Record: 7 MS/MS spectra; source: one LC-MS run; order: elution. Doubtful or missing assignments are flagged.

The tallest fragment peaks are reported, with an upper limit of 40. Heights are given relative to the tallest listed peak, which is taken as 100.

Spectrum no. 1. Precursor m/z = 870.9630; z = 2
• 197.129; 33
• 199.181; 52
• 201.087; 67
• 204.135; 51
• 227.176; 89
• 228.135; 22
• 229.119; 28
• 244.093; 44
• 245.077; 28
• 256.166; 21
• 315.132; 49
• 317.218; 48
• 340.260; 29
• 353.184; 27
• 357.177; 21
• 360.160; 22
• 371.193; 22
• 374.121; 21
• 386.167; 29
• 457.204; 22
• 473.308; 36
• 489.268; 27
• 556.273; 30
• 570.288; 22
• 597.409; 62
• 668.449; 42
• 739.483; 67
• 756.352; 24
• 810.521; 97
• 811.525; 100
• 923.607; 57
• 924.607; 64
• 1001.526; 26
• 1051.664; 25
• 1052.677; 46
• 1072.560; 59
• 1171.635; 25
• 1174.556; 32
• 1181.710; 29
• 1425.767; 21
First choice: unassigned

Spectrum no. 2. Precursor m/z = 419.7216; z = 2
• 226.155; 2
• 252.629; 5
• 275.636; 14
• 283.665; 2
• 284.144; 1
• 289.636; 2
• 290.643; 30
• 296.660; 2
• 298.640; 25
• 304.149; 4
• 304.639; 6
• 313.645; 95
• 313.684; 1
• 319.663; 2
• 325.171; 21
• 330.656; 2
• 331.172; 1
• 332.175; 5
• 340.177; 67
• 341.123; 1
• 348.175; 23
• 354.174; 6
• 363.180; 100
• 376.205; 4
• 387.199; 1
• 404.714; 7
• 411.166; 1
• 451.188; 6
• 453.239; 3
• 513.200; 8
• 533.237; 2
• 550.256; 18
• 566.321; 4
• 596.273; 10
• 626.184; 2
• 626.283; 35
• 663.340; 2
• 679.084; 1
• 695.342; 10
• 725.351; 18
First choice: no reliable match

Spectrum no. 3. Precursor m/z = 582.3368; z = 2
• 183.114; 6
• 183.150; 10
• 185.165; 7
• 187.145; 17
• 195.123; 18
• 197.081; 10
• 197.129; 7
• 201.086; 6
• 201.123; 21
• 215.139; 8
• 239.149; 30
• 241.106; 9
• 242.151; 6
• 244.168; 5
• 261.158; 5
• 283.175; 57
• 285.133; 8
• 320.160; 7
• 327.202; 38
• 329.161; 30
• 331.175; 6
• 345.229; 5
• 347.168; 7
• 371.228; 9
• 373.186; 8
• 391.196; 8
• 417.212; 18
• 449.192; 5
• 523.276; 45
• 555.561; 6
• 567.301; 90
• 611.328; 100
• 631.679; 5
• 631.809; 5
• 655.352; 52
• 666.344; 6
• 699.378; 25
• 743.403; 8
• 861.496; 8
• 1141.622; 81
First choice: no confident match

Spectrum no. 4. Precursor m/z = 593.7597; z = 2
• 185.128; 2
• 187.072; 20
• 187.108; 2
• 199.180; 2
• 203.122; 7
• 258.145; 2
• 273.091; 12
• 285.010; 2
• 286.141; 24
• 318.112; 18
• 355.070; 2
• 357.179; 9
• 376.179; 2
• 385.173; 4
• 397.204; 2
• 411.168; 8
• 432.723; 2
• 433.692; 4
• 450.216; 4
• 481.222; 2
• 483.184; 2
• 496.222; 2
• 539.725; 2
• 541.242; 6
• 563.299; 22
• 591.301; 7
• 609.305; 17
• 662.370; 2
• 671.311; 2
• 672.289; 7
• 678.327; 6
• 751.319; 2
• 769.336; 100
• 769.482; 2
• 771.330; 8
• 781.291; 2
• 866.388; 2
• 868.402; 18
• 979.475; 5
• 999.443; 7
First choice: unidentified

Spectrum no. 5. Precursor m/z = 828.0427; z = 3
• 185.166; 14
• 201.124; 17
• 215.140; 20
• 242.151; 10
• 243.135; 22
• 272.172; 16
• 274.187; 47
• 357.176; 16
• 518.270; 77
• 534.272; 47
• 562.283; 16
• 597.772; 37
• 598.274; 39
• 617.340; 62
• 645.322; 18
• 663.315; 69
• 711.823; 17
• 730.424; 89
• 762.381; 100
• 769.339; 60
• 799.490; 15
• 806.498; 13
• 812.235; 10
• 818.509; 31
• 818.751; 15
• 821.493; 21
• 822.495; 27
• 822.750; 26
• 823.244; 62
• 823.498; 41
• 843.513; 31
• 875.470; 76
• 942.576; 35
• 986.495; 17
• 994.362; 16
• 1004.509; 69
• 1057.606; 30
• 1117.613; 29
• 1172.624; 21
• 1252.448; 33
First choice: unidentified

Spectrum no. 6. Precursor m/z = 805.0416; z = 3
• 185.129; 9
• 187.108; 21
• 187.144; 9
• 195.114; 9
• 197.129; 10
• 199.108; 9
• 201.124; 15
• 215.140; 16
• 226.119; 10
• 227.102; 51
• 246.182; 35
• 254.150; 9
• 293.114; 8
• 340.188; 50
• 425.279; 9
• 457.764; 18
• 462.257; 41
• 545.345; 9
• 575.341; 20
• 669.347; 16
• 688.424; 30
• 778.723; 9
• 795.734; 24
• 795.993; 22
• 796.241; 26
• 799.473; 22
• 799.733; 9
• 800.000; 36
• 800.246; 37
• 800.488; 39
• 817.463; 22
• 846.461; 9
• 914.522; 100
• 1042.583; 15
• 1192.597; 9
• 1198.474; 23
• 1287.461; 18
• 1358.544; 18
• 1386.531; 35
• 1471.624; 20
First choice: no confident match

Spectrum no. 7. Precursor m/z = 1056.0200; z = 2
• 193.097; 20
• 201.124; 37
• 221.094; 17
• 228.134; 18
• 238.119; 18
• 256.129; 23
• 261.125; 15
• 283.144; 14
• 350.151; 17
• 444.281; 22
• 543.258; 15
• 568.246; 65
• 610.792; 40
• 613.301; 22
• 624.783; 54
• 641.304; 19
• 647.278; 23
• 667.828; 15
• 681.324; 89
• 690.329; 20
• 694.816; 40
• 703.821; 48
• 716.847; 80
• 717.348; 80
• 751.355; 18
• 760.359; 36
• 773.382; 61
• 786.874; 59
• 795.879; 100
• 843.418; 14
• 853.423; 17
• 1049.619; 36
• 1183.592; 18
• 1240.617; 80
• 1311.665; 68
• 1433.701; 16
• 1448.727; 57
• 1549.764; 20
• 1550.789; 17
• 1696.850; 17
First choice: no reliable match

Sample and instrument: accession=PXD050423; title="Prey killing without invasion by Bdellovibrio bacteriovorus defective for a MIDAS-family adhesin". Experimental condition: organism: Escherichia coli prey with Bdellovibrio bacteriovorus predator; strain: B. bacteriovorus HD100 Δbd0875 on E. coli S17-1; material: empty bdelloplasts enriched by Percoll gradient; genotype: predator deletion of bd0875 (MIDAS adhesin). Digestion enzyme: trypsin. Note that the data were acquired on Q Exactive with HCD fragmentation.